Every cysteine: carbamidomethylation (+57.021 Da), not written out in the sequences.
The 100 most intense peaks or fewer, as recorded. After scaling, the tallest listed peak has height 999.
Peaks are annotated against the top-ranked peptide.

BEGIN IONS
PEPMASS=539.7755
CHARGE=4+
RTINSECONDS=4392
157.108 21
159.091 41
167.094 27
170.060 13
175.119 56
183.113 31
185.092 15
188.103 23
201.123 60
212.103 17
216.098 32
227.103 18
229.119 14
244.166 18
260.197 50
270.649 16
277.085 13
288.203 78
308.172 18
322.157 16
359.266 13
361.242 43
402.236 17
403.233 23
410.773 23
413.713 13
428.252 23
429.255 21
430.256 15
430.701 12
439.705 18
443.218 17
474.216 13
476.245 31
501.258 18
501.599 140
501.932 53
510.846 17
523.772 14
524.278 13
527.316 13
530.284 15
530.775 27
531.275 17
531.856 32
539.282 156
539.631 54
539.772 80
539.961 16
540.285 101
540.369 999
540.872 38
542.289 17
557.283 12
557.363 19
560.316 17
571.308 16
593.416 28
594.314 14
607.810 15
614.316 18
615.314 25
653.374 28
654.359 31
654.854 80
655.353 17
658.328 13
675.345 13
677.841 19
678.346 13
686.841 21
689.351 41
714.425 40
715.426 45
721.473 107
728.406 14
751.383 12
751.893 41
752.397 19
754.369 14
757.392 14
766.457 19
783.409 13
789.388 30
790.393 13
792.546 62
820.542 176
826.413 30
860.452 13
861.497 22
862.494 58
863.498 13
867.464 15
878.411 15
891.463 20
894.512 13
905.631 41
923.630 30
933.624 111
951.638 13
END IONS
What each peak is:
539.77,p 4+
288.20,y2
175.12,y1
653.37,y5
403.23,y3
157.11,y1-H2O
766.46,y6
270.65,y4 2+
523.77,p-CH4SO 4+
594.31,y15 3+
783.41,y13 2+
894.51,y7
277.09,b2
Call: M[+15.9949]EVSQEDDKALQLLHDIR, probability 0.90
Mods: oxidation on M1
Molecular formula: C90H150N26O33S
Error: +6.9 ppm
Bond coverage: 10 of 17
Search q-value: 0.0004
Source protein: Citron Rho-interacting kinase (CIT, O14578)
Measured neutral mass: 2155.073 Da

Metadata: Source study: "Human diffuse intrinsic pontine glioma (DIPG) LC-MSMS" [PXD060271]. Species: Homo sapiens. Sample details: material: cells; extract: anti-Flag immunoprecipitation. Enzymatic digestion was performed using trypsin. MS2 spectra: HCD, acquired on Q Exactive HF.